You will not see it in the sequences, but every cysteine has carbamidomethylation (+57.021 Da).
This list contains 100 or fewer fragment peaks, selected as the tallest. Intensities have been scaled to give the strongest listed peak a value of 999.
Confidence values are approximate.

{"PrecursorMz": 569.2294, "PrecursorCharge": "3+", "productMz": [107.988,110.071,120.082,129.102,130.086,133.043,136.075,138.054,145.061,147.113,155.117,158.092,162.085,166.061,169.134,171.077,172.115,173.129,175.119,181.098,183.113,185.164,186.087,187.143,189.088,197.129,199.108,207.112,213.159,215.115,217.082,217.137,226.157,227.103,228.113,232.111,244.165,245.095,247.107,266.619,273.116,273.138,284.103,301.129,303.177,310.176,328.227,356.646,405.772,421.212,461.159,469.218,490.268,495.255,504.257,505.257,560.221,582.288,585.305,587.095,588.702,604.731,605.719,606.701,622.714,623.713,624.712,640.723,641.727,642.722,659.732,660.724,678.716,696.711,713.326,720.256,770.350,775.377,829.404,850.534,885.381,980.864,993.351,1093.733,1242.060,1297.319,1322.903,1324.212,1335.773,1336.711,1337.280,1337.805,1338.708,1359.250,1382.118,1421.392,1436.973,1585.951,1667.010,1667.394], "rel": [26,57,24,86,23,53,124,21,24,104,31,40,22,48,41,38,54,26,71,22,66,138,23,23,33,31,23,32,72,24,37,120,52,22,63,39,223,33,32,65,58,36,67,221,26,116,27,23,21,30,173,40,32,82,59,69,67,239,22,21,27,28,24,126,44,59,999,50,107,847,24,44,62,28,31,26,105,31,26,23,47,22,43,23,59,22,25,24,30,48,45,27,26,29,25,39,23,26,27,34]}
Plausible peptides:
- YHCVCTDGMSGQYK | 0.99
Mods: only the fixed ones; Molecular formula: C70H104N20O24S3; Calculated mass: 1704.6694 Da; Precursor error: -1.8 ppm; Share of listed intensity explained: 24%; Backbone bonds with an ion: 11 of 13; From protein: Uncharacterized protein (MGAL_10B052869, A0A8B6GX65)
Matched peaks:
y(1)	147.113
y(2)	310.176
y(4)	495.255
y(5)	582.288
y(6)	713.326
y(7)	770.350
y(8)	885.381
b(2)	301.129
b(3)	461.159
b(4)	560.221
b(5)	720.256
b(8)	993.351
y(1)-H2O	129.102
y(1)-NH3	130.086
y(3)-NH3	421.212
a(2)	273.138
imm(H)	110.071
imm(C(cam))	133.043
imm(Y)	136.075

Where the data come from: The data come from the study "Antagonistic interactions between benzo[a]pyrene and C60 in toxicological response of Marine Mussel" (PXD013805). Species sampled: Mytilus galloprovincialis. Conditions of this sample: material: digestive gland. Protein cleavage by trypsin. Note that the instrument was LTQ Orbitrap Velos.